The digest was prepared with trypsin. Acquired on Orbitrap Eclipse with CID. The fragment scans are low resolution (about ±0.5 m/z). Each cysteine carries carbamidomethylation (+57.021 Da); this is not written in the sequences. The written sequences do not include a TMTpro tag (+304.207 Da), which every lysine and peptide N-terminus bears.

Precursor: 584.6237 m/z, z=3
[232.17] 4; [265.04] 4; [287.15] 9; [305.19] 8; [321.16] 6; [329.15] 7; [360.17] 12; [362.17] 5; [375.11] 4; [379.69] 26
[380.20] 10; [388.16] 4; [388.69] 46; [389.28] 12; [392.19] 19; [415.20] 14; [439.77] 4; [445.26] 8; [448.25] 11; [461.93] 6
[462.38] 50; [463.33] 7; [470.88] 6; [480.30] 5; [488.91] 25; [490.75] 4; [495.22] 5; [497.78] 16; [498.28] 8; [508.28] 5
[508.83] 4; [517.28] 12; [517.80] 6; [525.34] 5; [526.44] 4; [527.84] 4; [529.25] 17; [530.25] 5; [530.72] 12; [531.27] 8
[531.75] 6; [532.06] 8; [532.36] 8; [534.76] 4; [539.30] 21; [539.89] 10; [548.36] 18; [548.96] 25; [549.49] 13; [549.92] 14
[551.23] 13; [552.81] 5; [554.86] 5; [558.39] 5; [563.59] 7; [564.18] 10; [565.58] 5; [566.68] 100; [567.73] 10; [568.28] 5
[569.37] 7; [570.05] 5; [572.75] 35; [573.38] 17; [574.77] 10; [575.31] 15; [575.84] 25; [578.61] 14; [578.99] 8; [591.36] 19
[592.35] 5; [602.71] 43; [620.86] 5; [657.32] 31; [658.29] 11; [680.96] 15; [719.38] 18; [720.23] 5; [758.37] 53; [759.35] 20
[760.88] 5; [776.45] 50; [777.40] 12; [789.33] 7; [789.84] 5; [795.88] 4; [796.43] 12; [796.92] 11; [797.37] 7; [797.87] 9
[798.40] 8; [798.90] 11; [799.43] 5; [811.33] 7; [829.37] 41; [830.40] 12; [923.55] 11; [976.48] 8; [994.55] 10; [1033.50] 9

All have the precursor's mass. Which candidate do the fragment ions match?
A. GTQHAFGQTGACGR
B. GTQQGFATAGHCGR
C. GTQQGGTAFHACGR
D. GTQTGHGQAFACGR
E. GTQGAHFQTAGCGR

B
Ion matches (b and y): 12 for A, 24 for B, 14 for C, 10 for D and 16 for E.

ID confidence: confident, 99%
Assignments: 232.17 -> y2; 392.19 -> y3; 529.25 -> y4; 657.32 -> y6; 758.37 -> y7; 379.69 -> y7^2; 829.37 -> y8; 415.20 -> y8^2; 976.48 -> y9; 1033.50 -> y10; 517.28 -> y10^2; 362.17 -> b1; 591.36 -> b3; 719.38 -> b4; 776.45 -> b5; 388.69 -> b5^2; 923.55 -> b6; 462.38 -> b6^2; 994.55 -> b7; 497.78 -> b7^2; 548.36 -> b8^2; 680.96 -> b11^2; 760.88 -> b12^2; 568.28 -> y5-H2O; 445.26 -> b2-H2O; 573.38 -> b3-H2O; 539.30 -> b8-H2O^2; 488.91 -> y9^2 or b7-H2O^2; 530.25 -> y4 isotope; 592.35 -> b3 isotope; 658.29 -> y6 isotope; 720.23 -> b4 isotope; 759.35 -> y7 isotope; 777.40 -> b5 isotope; 830.40 -> y8 isotope